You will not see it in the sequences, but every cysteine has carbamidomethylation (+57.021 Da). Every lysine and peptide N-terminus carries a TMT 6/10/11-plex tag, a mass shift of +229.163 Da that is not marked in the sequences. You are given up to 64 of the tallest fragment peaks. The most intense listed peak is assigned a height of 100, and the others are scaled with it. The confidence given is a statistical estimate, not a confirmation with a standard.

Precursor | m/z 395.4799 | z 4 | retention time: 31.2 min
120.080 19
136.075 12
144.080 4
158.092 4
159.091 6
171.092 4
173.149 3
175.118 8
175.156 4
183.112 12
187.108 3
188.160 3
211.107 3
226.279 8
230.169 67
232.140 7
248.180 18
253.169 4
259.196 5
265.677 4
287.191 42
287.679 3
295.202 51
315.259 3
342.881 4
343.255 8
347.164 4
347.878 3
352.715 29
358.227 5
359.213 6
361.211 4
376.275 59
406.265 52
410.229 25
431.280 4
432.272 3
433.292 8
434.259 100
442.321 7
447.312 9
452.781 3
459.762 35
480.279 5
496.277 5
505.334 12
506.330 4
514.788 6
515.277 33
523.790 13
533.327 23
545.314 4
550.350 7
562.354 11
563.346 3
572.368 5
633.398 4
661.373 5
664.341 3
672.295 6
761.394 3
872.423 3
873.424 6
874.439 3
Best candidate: GFVQVDDGRK
Chance of being right: 99%
PTMs: only the fixed ones; Calculated monoisotopic mass: 1577.8931 Da; Precursor mass error: -1.7 ppm; Intensity explained: 69%; Bond coverage: 8 of 9; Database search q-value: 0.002; Protein's organism: Homo sapiens
Fragment ions:
m/z 434.259: b(2)
m/z 230.169: tag ion
m/z 376.275: y(1)
m/z 406.265: a(2)
m/z 295.202: y(3) 2+
m/z 287.191: b(1)
m/z 459.762: y(6) 2+
m/z 515.277: y(7)-NH3 2+
m/z 352.715: y(4) 2+
m/z 410.229: y(5) 2+
m/z 533.327: b(3)
m/z 120.080: immonium F
m/z 523.790: y(7) 2+
m/z 505.334: a(3)
m/z 514.788: y(7)-H2O 2+
m/z 572.368: y(3)-NH3
m/z 259.196: a(1)

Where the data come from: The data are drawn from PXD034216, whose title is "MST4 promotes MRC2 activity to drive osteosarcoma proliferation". Species: Homo sapiens. Sample details: strain: SaOS-2; material: osteosarcoma cells; tmt mix: MST4 overexpression and empty vector control, three replicates each. The digesting enzyme was trypsin. The instrument in this experiment was Orbitrap Fusion; ions were fragmented by HCD.